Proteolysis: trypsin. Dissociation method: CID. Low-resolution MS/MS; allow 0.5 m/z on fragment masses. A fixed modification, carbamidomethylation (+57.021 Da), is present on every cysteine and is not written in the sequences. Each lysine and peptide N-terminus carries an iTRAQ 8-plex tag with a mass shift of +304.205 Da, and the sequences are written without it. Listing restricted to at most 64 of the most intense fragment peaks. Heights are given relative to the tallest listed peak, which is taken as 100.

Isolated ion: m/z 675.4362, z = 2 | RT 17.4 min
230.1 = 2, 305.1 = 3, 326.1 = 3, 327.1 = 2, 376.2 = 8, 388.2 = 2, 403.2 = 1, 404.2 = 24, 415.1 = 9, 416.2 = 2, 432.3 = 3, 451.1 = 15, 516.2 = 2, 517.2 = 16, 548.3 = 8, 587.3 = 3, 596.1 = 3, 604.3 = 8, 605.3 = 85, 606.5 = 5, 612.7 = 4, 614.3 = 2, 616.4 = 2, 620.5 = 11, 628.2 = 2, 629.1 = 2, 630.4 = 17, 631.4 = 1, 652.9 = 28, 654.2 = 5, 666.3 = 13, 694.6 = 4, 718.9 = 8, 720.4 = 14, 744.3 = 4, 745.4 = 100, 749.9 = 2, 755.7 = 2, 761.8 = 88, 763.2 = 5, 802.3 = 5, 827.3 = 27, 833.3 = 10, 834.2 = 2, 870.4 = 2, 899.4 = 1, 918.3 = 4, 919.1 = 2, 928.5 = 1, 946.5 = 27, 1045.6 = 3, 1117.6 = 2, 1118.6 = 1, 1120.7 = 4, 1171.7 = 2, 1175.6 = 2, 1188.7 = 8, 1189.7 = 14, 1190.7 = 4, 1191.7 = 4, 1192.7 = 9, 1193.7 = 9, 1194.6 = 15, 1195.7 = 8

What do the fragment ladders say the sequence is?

From precursor m/z 675.4362 and charge 2+, the neutral mass comes to 1348.858 Da.

The y-ion series, read from the C-terminus, with a start of 19.018 (water plus a proton):
y1 451.1: +432.1 = K(+304.21)
y2 548.3: +97.2 = P
y3 605.3: +57.0 = G
y4 720.4: +115.1 = D
y5 833.3: +112.9 = L/I
y6 946.5: +113.2 = L/I
From the end of the y ladder to the whole peptide (MH+): 403.4 = V with the terminal +304.21

In the b series, reading runs from the N-terminus and begins at a proton (1.007):
b1 404.2: +403.2 = V with the terminal +304.21
b2 517.2: +113.0 = L/I
b3 630.4: +113.2 = L/I
b4 745.4: +115.0 = D
b5 802.3: +56.9 = G
MH+ less water exceeds the last b ion by 529.6, corresponding to a gap (could be K(+304.21) + P, in either order)

Record: peptide VLIDGPK, matched; mass 1348.854 Da, calculated. Caveat: nothing in these steps tells L from I.

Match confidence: secure, 99%
Ions assigned: {"a1": 376.2, "b1": 404.2, "y1": 451.1, "b2": 517.2, "y2": 548.3, "y3-H2O": 587.3, "y3": 605.3, "b3": 630.4, "b3 iso1": 631.4, "precursor-H2O++": 666.3, "y4": 720.4, "b4": 745.4, "b5": 802.3, "y5": 833.3, "y5 iso1": 834.2, "y6": 946.5}